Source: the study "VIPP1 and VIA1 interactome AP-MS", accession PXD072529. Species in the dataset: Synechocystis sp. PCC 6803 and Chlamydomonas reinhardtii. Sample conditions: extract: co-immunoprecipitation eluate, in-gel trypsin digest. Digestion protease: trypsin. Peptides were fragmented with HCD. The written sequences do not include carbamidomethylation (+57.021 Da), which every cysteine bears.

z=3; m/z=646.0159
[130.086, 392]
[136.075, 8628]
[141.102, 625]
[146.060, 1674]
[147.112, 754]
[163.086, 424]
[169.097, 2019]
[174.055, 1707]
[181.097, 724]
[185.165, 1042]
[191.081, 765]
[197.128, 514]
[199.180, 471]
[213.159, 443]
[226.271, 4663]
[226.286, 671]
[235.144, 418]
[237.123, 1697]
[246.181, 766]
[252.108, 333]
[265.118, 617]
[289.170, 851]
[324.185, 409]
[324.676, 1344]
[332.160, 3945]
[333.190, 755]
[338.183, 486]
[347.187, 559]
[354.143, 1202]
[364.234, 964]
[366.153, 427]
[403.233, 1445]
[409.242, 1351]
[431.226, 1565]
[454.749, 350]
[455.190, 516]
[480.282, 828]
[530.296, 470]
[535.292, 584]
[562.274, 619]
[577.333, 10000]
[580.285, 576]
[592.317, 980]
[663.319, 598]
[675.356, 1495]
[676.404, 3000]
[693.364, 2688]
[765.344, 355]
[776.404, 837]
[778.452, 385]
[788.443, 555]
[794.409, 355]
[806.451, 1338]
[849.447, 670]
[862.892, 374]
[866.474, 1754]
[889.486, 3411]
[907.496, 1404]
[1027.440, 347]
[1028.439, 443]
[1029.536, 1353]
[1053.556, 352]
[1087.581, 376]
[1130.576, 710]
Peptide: LLHNNTLTYW(kyn)VPAYVK (confidence 0.90)
Theoretical neutral mass: 1935.0254 Da
Mass error: +0.2 ppm
Explained intensity: 72%
From protein: isoleucine--tRNA ligase (CHLRE_16g651750v5, A8J9F3)
Protein's organism: Chlamydomonas reinhardtii
Observed mass: 1935.026 Da
Residues the ladder does not order: L1-H3
Labelled peaks:
577.333 → y5
136.075 → Y immonium
332.160 → int(PAY)
889.486 → b8-H2O
676.404 → y6
693.364 → b6
169.097 → int(PA)
866.474 → y7
237.123 → int(TY-CO)
431.226 → int(VPAY)
675.356 → b6-H2O
907.496 → b8
1029.536 → y8
409.242 → y3
806.451 → b7
354.143 → int(YW(kyn))
592.317 → b5
364.234 → b3
289.170 → y5++
480.282 → y4
246.181 → y2
147.112 → y1
1130.576 → y9
849.447 → y7-NH3
141.102 → int(PA-CO)
265.118 → int(TY)
347.187 → b6++
788.443 → b7-H2O
455.190 → int(TYW(kyn))
197.128 → int(VP)
338.183 → b6-H2O++
199.180 → a2
366.153 → int(HNN)
130.086 → y1-NH3
778.452 → a7
252.108 → int(HN)